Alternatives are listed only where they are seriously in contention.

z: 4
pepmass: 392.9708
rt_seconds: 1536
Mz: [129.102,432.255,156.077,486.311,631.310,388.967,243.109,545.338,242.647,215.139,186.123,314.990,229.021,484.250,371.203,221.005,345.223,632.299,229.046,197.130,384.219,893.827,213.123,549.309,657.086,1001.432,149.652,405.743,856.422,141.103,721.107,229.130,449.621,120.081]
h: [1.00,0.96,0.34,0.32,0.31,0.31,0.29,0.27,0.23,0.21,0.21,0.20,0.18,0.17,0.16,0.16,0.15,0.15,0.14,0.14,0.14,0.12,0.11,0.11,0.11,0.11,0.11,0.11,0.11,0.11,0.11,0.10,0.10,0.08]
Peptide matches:
#1 KEITKLNEELKSH | firm, 99%
PTMs: none
Formula: C68H117N19O23
Theoretical neutral mass: 1567.8570 Da
Intensity explained: 17%
Backbone bonds with an ion: 5 of 12
Protein match: Early endosome antigen 1 (EEA1, Q15075)
Organism: Homo sapiens
Stretches of unproven order: K1-L6, N7-E9
Matched peaks:
* 156.077 = y1
* 243.109 = y2
* 242.647 = y4++
* 371.203 = y3
* 405.743 = b7-NH3++
* 856.422 = y7

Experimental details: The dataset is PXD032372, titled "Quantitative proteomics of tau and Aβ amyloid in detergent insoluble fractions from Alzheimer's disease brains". The analysed material came from Homo sapiens. The sample: material: frontal cortex; clinical group: Alzheimer's disease. Protease: Lys-N. Instrument used: Orbitrap Eclipse. Fragmentation used: HCD.